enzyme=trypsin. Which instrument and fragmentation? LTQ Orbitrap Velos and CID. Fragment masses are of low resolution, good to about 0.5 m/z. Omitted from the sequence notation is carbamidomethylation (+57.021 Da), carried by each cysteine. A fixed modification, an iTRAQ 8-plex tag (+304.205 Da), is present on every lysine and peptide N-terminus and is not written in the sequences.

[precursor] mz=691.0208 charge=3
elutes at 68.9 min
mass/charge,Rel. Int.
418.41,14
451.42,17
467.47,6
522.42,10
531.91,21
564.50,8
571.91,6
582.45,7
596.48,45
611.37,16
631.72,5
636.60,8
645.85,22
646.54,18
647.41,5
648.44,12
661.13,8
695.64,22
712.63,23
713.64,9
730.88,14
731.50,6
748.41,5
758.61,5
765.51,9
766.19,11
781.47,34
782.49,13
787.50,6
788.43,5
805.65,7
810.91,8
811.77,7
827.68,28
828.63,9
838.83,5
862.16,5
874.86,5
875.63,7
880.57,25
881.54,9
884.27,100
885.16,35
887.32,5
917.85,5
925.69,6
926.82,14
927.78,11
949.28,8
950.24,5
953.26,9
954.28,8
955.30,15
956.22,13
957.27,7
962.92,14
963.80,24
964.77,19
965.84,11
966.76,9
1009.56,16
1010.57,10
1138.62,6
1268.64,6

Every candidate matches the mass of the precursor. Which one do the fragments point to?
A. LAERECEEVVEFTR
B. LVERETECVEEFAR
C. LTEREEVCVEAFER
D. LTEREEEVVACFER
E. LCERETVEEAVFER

Candidate D. Tally of matched b and y ions: 6 for A, 7 for B, 14 for C, 19 for D and 8 for E.

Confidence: confident
Identified fragments: 451.42 (y3) | 611.37 (y4) | 781.47 (y6) | 880.57 (y7) | 1009.56 (y8) | 1138.62 (y9) | 712.63 (y11++) | 827.68 (y13++) | 418.41 (b1) | 648.44 (b3) | 467.47 (b5++) | 531.91 (b6++) | 596.48 (b7++) | 645.85 (b8++) | 695.64 (b9++) | 730.88 (b10++) | 810.91 (b11++) | 884.27 (b12++) | 949.28 (b13++) | 787.50 (b4-NH3) | 875.63 (b12-H2O++) | 782.49 (y6 isotope) | 881.54 (y7 isotope) | 1010.57 (y8 isotope)